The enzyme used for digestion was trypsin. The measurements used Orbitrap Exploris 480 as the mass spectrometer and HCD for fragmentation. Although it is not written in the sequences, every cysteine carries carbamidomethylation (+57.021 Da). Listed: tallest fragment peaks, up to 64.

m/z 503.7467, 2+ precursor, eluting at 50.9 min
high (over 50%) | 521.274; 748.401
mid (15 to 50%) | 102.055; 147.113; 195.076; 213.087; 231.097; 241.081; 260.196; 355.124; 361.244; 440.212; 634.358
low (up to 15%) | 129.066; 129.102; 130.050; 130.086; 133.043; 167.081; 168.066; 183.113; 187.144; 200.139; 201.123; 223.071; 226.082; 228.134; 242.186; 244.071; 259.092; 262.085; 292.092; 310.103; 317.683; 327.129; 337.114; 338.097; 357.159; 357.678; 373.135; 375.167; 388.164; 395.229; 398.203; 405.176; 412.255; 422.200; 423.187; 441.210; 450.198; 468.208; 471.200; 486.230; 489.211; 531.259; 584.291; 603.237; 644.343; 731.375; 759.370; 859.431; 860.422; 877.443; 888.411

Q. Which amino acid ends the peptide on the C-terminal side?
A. Lysine, i.e. K.

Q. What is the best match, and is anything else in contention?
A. EENICTLK
Match confidence: 0.99

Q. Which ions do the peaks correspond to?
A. {"102.055": "a1", "129.102": "y1-H2O", "130.086": "y1-NH3", "133.043": "C(cam) immonium", "147.113": "y1", "200.139": "internal-NI-CO", "228.134": "internal-NI", "231.097": "a2", "241.081": "b2-H2O", "242.186": "y2-H2O", "259.092": "b2", "260.196": "y2", "262.085": "internal-CT", "317.683": "y5^2", "355.124": "b3-H2O", "357.159": "internal-ICT-H2O", "361.244": "y3", "373.135": "b3", "375.167": "internal-ICT", "388.164": "internal-NIC", "468.208": "b4-H2O", "489.211": "internal-NICT", "521.274": "y4", "634.358": "y5", "731.375": "y6-NH3", "748.401": "y6", "859.431": "y7-H2O", "860.422": "y7-NH3", "877.443": "y7"}

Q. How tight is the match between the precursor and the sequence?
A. Theory gives m/z 503.7473; the error is then -1.2 ppm.

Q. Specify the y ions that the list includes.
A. y1, y2, y3, y4, y5, y6 and y7.

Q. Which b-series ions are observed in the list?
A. b2 and b3.

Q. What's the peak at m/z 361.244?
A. The ion at m/z 361.244 is y3, corresponding to the last 3 residues (TLK), charge 1+.